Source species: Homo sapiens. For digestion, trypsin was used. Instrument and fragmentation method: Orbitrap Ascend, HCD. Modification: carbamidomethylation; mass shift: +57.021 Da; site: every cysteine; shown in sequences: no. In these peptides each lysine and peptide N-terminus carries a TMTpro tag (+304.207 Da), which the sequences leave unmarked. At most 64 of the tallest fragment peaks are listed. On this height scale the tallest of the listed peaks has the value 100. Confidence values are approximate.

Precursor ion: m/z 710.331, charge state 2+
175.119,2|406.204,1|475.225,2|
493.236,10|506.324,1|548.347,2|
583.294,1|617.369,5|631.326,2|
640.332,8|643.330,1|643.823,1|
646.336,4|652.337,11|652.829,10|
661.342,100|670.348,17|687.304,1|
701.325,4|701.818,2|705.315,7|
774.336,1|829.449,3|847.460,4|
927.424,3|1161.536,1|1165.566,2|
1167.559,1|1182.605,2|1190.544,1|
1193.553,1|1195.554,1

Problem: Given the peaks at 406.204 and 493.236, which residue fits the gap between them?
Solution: The gap comes to 87.032. The residue that fits is serine (S), residue mass 87.032.

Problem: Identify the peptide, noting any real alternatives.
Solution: SRS[Phospho]PDSSGSR 0.99

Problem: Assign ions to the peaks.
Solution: 175.119 y1, 406.204 y4, 493.236 y5, 705.315 y7, 548.347 b2, 927.424 b5, 475.225 y5-H2O, 687.304 y7-H2O, 774.336 y8-H3PO4, 617.369 b3-H3PO4, 829.449 b5-H3PO4, 661.342 p-H3PO4++, 701.325 p-H2O++, 701.818 p-NH3++

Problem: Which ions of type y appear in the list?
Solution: y1, y4, y5 and y7.

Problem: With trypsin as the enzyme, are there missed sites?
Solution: Cleavage was missed after R2, for a total of 1.